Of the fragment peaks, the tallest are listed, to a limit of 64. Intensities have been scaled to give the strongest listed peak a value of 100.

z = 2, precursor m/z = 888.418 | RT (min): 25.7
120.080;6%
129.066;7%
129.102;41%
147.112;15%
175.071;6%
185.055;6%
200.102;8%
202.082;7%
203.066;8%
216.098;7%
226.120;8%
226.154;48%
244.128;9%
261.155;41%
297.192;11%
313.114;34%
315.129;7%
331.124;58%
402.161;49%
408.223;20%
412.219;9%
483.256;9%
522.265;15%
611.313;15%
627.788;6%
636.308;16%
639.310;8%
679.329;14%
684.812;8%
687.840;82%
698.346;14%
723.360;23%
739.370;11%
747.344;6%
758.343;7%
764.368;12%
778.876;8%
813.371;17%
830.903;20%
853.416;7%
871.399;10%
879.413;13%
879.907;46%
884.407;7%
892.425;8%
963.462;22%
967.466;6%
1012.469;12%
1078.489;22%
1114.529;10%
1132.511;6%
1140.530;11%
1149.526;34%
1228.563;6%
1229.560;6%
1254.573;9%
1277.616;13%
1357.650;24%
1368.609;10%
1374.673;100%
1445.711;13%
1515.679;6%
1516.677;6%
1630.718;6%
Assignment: DSQAPKADAQQNNFNK, 99%
Formula: C73H114N24O28 | Measured neutral mass: 1774.821 Da | Cleavage: one end was not made by the enzyme
Explained peaks:
y(12)+: 1374.673
y(12)++: 687.840
b(3)+: 331.124
b(4)+: 402.161
internal PK: 226.154
prec-NH3++: 879.907
y(2)+: 261.155
y(1)-H2O+: 129.102
b(3)-H2O+: 313.114
y(10)+: 1149.526
y(12)-NH3+: 1357.650
y(13)++: 723.360
y(9)+: 1078.489
y(8)+: 963.462
y(3)+: 408.223
y(15)++: 830.903
b(8)+: 813.371
y(5)+: 636.308
internal PKADAQ: 611.313
y(4)+: 522.265
y(1)+: 147.112
y(12)-NH3++: 679.329
b(7)+: 698.346
y(11)+: 1277.616
y(13)+: 1445.711
prec-H2O++: 879.413
y(6)+: 764.368
b(10)+: 1012.469
b(11)+: 1140.530
internal APK: 297.192
b(13)+: 1368.609
y(2)-NH3+: 244.128
internal PKAD: 412.219
b(12)+: 1254.573
internal PKADA: 483.256
y(14)-NH3++: 778.876
y(7)+: 892.425
internal QA: 200.102
b(2)+: 203.066
b(13)++: 684.812
y(11)++: 639.310
b(9)+: 884.407
internal SQ: 216.098
b(14)++: 758.343
internal DAQ: 315.129
b(2)-H2O+: 185.055
immonium F: 120.080
b(14)+ isotope: 1516.677
a(2)+: 175.071
y(6)-NH3+: 747.344
b(12)++: 627.788
b(14)+: 1515.679

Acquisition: The sample was digested using trypsin. The technique used to fragment the peptides was HCD.